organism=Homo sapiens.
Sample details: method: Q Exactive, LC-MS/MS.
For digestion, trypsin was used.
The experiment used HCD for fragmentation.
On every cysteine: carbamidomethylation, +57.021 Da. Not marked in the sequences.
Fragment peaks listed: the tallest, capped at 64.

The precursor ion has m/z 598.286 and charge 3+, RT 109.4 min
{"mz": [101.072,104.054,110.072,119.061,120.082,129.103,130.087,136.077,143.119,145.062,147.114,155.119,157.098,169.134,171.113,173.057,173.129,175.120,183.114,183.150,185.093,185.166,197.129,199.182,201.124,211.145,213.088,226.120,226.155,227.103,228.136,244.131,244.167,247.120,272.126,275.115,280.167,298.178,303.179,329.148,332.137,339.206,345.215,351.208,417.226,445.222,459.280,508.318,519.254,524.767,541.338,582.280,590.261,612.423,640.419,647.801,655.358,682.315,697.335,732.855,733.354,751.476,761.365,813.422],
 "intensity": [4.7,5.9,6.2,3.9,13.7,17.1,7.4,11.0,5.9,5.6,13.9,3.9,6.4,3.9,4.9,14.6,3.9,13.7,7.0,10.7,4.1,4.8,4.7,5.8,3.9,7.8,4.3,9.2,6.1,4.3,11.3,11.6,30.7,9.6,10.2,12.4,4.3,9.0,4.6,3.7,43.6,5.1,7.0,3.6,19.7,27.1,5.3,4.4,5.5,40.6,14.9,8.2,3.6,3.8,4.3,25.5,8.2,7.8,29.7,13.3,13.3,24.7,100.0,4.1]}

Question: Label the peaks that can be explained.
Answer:
* 101.072 = Q immonium
* 104.054 = M immonium
* 129.103 = internal-GV-CO
* 143.119 = internal-AV-CO
* 145.062 = a(2)
* 157.098 = internal-GV
* 171.113 = internal-AV
* 173.057 = b(2)
* 175.120 = y(1)
* 228.136 = internal-VGA
* 244.131 = a(3)
* 272.126 = b(3)
* 303.179 = y(2)
* 329.148 = b(4)
* 351.208 = y(5)++
* 459.280 = y(3)
* 524.767 = y(8)++
* 582.280 = y(9)++
* 647.801 = y(10)++
* 697.335 = y(11)++
* 732.855 = y(12)++
* 733.354 = y(12)++ isotope
* 761.365 = y(13)++
* 813.422 = y(6)-NH3

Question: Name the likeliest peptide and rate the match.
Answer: DGVGAVMDSMELERQR, 99%

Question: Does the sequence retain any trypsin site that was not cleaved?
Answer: It contains 1, located after R14.

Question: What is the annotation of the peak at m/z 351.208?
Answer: m/z 351.208 is identified as y(5)++, representing the last 5 residues (LERQR), charge 2+.

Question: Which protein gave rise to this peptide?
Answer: Elongation factor G, mitochondrial (GFM1, Q96RP9), residues 83 to 98.

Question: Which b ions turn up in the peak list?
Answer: b2, b3 and b4.